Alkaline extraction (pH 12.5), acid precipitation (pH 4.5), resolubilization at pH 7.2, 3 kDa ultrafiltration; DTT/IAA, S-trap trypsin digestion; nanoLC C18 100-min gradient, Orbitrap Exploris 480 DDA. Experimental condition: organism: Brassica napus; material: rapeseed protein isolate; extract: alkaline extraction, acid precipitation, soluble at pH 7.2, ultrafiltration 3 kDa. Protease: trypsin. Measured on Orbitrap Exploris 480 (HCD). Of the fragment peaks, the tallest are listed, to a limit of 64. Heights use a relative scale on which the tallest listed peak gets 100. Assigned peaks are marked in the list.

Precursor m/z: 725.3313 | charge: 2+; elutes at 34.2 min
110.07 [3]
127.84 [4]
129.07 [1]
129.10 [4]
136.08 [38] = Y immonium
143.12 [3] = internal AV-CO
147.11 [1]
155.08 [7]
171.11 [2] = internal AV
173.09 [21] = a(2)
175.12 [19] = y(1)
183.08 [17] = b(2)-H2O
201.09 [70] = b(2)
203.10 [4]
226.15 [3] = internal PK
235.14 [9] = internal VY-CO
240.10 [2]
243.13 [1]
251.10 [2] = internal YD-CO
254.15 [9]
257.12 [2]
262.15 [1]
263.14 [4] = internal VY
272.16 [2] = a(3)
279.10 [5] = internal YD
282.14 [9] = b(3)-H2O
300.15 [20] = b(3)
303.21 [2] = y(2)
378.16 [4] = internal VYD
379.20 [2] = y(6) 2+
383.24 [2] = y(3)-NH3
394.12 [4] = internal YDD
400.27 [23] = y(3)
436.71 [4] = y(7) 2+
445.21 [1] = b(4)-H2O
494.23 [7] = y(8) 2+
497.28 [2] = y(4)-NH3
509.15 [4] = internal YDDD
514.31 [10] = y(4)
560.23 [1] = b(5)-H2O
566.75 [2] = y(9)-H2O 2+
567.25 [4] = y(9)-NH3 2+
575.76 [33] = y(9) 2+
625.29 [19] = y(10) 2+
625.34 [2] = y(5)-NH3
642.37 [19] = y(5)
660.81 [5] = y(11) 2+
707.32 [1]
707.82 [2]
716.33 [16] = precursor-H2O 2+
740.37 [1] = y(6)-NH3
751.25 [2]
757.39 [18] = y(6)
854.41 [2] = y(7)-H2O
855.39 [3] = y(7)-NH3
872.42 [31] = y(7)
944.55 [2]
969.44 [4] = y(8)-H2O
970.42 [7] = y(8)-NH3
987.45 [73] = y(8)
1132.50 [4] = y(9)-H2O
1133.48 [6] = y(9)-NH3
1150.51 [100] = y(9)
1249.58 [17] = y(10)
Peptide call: EAVYDDDQNPKR
Confidence: 99%
Elemental formula: C60H92N18O24 | Theoretical neutral mass: 1448.6532 Da | Matched intensity: 93% | Termini: one end was not made by the enzyme | Order taken from the database: none